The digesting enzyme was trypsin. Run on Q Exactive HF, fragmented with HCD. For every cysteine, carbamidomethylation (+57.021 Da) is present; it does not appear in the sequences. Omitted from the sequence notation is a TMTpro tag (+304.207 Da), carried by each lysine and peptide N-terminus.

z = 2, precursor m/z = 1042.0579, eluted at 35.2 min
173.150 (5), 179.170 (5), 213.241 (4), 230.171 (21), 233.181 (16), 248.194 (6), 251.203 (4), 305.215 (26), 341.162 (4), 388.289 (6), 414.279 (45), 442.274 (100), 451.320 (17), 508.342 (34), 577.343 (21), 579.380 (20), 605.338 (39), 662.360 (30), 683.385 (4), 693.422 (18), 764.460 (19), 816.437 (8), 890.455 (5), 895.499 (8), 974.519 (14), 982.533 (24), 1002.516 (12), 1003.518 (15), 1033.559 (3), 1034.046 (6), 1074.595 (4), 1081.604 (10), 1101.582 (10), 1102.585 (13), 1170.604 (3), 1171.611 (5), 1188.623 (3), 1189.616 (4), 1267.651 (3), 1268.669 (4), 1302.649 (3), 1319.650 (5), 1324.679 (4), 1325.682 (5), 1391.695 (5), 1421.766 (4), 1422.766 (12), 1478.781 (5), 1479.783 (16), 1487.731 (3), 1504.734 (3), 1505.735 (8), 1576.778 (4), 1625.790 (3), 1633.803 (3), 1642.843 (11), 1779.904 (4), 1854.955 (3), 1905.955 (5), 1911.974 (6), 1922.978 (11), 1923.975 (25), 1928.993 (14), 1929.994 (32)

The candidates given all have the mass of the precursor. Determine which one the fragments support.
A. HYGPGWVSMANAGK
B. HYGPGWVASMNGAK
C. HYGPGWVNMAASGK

It's A: HYGPGWVSMANAGK. Matched b and y ion counts: 19 for A, 15 for B and 13 for C.

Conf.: almost certain
What each peak is: 305.215 (tag ion) | 341.162 (int(PGW)) | 414.279 (a1) | 442.274 (b1) | 451.320 (y1) | 508.342 (y2) | 577.343 (a2) | 579.380 (y3) | 605.338 (b2) | 662.360 (b3) | 693.422 (y4) | 764.460 (y5) | 816.437 (b5) | 895.499 (y6) | 974.519 (a6) | 982.533 (y7) | 1002.516 (b6) | 1003.518 (b6 isotope) | 1081.604 (y8) | 1101.582 (b7) | 1102.585 (b7 isotope) | 1170.604 (b8-H2O) | 1188.623 (b8) | 1319.650 (b9) | 1421.766 (y11) | 1478.781 (y12) | 1504.734 (b11)